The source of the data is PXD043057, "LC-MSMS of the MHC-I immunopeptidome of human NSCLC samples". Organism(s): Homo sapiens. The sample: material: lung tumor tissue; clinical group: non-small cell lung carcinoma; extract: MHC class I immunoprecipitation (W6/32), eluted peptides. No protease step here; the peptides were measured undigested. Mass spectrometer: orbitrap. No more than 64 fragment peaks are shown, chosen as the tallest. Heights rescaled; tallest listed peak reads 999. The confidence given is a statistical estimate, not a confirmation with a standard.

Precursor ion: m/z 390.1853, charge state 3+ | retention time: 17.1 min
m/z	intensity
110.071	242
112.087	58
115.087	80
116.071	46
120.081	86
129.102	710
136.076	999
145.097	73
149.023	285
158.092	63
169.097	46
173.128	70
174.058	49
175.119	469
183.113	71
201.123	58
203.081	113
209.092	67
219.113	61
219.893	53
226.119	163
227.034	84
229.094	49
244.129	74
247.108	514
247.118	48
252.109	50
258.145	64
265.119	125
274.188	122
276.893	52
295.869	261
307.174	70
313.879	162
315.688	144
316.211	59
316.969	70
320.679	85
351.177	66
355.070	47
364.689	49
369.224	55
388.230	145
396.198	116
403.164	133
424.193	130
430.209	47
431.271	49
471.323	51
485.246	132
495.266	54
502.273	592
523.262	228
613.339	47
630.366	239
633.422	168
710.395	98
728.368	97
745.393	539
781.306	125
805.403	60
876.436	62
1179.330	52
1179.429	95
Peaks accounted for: 175.119 y1 +R | 274.188 y2 +V | 388.230 y3 +N | 502.273 y4 +N | 630.366 y5 +K | 315.688 y5++ | 745.393 y6 +D | 876.436 y7 +M | 158.092 y1-NH3 | 485.246 y4-NH3 | 613.339 y5-NH3 | 307.174 y5-NH3++ | 728.368 y6-NH3 | 364.689 y6-NH3++ | 430.209 y7-NH3++ | 265.119 a2 | 229.094 int. NN | 244.129 int. DK | 112.087 Imm-R-NH3 | 136.076 Imm-Y
Leading candidate: EYMDKNNVR
Reliability: near certain, 99%
Mods: none | Elemental formula: C48H77N15O17S | Explained intensity: 44% | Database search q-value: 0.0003 | Neutral mass: 1167.534 Da | Residues the ladder does not order: E1-Y2